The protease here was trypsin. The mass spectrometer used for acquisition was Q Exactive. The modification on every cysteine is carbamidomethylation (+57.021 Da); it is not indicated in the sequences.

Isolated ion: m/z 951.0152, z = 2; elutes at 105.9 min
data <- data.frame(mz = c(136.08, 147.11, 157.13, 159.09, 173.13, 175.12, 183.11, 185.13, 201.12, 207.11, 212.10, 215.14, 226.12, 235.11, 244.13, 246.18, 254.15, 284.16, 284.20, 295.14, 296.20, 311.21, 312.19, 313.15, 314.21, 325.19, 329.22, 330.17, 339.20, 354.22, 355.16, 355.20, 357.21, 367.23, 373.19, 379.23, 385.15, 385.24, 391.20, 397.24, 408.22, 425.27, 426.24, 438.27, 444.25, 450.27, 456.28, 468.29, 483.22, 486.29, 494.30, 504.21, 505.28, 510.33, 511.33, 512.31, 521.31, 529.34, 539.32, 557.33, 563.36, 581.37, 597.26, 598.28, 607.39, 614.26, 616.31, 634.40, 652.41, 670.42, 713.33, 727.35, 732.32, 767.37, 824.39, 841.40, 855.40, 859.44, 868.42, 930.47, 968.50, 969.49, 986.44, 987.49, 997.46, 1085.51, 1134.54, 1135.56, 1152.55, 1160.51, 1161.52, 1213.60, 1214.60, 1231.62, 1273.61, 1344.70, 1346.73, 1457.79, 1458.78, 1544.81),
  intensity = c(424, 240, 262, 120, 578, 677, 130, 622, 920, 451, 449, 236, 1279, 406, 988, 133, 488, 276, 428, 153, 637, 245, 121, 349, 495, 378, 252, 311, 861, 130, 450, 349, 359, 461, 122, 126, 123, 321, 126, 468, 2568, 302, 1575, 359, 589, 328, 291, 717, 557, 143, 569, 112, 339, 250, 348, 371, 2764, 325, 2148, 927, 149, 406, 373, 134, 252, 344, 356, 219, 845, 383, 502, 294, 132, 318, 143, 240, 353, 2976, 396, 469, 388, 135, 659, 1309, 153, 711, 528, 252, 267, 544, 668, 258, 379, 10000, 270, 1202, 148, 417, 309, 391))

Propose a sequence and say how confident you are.
AATLSLLPFGAPQEQMVK
Assignment confidence: secure, 99%

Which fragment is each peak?
1231.62,y11
859.44,y7
539.32,b6-H2O
426.24,b5-H2O
987.49,y9
226.12,b3-H2O
1344.70,y12
244.13,b3
557.33,b6
201.12,LS internal
339.20,b4-H2O
652.41,b7-H2O
296.20,LSL-H2O internal
444.25,b5
173.13,LS-CO internal
483.22,PQEQ internal
713.33,PQEQMV internal
314.21,LSL internal
930.47,y8
355.16,PQE internal
1457.79,y13
1544.81,y14
670.42,b7
1214.60,y11-NH3
357.21,b4
616.31,y11 2+
614.26,PQEQM internal
505.28,y4
529.34,a6
1213.60,y11-H2O
329.22,a4
147.11,y1
215.14,TL internal
969.49,y9-H2O
246.18,y2
183.11,LS-H2O internal
373.19,PFGA internal

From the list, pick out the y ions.
y1, y2, y4, y7, y8, y9, y11, y12, y13 and y14.